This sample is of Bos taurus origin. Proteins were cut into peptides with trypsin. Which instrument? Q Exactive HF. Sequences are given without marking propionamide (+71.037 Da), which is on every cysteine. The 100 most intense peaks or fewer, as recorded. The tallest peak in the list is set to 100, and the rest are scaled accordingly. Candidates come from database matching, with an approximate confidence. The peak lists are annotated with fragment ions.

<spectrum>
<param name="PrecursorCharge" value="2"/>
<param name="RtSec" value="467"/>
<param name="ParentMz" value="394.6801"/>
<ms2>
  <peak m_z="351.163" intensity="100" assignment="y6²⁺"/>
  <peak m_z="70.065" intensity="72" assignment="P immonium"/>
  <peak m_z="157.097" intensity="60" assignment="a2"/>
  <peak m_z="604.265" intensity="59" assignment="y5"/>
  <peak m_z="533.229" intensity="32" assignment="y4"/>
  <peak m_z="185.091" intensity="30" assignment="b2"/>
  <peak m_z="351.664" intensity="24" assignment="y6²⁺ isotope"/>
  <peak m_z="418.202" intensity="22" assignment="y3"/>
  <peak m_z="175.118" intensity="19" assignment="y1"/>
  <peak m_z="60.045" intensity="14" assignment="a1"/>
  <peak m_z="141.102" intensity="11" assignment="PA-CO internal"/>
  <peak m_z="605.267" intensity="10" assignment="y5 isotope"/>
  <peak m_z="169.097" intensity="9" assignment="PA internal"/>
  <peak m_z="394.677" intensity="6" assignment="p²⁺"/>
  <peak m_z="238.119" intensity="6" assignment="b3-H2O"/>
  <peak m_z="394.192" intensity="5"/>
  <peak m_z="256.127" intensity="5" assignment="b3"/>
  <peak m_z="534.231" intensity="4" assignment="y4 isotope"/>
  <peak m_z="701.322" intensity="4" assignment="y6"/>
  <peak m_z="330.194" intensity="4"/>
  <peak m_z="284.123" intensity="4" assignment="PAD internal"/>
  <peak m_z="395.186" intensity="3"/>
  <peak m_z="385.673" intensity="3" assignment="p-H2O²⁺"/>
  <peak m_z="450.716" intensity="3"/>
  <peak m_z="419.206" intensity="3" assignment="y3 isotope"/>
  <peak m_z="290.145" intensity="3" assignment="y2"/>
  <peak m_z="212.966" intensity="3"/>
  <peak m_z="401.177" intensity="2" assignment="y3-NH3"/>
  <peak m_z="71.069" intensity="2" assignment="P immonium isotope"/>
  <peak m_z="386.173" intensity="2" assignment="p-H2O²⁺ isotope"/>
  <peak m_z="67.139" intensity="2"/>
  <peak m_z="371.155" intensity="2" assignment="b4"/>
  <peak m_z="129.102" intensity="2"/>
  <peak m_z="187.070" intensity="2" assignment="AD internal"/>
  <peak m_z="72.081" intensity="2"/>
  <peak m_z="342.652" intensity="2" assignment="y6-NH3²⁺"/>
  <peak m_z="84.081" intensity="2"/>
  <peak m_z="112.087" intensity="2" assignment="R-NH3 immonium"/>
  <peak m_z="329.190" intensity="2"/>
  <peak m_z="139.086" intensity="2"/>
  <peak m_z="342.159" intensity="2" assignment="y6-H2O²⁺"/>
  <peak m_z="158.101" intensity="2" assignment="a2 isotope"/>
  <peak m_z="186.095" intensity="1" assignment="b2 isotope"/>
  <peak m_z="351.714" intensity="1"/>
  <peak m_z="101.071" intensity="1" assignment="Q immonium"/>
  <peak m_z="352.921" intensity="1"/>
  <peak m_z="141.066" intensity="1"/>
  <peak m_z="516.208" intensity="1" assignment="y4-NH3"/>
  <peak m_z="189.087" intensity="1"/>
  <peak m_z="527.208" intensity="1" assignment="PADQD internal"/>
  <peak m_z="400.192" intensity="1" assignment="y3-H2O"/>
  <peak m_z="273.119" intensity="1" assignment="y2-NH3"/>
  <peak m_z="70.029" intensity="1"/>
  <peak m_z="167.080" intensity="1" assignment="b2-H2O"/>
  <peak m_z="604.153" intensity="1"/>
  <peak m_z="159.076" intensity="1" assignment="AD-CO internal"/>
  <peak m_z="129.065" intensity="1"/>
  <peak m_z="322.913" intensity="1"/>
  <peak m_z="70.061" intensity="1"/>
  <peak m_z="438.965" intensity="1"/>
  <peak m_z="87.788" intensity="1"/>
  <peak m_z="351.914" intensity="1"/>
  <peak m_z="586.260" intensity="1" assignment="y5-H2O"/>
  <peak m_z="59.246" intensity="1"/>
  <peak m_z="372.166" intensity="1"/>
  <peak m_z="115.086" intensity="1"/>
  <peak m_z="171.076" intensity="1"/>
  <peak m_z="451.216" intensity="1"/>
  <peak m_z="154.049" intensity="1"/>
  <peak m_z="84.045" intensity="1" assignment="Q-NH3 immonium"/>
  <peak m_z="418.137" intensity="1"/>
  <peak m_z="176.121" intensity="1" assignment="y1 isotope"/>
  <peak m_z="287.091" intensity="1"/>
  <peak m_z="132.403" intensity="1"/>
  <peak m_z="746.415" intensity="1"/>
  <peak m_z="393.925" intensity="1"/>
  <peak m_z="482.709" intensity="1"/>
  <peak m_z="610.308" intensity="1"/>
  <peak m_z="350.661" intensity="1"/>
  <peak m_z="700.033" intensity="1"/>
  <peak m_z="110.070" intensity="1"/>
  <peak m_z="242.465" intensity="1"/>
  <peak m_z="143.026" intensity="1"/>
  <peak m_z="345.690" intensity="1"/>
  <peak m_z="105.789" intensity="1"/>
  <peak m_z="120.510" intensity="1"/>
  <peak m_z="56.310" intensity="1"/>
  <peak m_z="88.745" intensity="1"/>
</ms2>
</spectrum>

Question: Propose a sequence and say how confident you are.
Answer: SPADQDR
Probability correct: 99%

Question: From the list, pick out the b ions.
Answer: b2, b3 and b4.

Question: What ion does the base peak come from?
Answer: The peak at m/z 351.163 is the ion y6²⁺, which here means the last 6 residues (PADQDR), charge 2+.

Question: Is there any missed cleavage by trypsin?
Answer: No missed sites.